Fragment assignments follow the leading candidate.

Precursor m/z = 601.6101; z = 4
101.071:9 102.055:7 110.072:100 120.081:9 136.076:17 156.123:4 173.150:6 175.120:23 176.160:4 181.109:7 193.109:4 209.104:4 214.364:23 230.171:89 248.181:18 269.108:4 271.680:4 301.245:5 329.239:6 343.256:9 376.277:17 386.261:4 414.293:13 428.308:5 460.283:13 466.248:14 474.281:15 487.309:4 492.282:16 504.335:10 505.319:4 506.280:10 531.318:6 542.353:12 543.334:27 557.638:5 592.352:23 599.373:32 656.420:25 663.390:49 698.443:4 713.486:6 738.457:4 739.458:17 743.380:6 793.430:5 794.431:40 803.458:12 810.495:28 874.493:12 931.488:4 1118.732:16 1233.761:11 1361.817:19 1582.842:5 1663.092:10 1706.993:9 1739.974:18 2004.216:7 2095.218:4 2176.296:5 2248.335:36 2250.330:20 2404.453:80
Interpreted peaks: 376.28 -> y1, 504.34 -> y2, 1118.73 -> y6, 1233.76 -> y7, 1361.82 -> y8, 343.26 -> b1, 414.29 -> b2, 542.35 -> b3, 599.37 -> b4, 698.44 -> b5, 487.31 -> y2-NH3, 101.07 -> immonium Q, 230.17 -> tag ion
Top hit: [TMT6plex]-IAQGVSGSIQDK[TMT6plex]GSIQK[TMT6plex] (90%)
Mods: a TMT 6/10/11-plex tag on the N-terminus, a TMT 6/10/11-plex tag on K12 and a TMT 6/10/11-plex tag on K17
Monoisotopic mass: 2402.4102 Da
Precursor error: +0.5 ppm
Bond coverage: 10 of 16
Observed mass: 2402.411 Da
Order not shown by the fragments: S6-I9, K12-I15

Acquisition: Species sampled: Homo sapiens. Conditions of this sample: strain: iPSC line with NKX2-1 GFP and SFTPC tdTomato reporters; material: iPSC-derived alveolar epithelial type 2 cells; genotype: doxycycline-inducible KRAS G12D in AAVS1; extract: whole proteome; tmt mix: doxycycline vs vehicle. Enzymatic digestion was performed using trypsin. Measured on Q Exactive HF-X. Peaks come from MaxQuant's processed lists, in which most multiply charged fragments are given as 1+.